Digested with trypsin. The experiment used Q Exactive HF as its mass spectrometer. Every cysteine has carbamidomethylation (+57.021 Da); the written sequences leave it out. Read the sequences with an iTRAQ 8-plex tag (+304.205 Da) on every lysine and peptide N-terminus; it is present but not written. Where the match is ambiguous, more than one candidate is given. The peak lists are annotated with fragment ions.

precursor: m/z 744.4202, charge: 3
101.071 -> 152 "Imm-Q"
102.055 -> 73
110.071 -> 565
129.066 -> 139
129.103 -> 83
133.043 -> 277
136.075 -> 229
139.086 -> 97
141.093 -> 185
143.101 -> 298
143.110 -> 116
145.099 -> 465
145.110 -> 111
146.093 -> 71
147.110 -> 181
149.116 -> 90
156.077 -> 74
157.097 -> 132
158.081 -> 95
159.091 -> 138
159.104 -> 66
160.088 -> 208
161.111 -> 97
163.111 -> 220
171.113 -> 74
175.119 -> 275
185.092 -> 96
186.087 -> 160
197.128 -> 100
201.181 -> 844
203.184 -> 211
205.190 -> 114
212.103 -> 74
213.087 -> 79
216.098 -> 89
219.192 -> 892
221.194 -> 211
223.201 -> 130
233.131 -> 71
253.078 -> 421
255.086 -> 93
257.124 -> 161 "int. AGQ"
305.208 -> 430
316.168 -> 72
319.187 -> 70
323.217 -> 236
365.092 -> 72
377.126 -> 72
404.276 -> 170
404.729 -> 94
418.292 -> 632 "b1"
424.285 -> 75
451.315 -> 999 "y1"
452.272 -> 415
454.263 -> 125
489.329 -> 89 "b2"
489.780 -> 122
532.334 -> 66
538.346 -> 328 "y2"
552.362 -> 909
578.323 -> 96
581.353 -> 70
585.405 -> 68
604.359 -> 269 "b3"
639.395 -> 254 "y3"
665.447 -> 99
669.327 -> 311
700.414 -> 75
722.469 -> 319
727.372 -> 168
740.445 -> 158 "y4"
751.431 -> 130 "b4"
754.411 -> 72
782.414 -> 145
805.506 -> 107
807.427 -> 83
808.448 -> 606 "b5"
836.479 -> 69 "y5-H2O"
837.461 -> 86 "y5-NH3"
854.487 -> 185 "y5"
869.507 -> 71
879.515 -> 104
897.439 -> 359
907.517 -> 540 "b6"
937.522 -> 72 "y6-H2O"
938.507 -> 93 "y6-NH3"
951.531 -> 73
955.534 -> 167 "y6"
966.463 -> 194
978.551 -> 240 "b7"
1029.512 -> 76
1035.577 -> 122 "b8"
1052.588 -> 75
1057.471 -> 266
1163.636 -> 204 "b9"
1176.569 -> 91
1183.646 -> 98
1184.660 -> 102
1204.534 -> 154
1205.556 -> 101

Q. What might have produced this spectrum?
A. LADFGVAGQLTNTTSK, near certain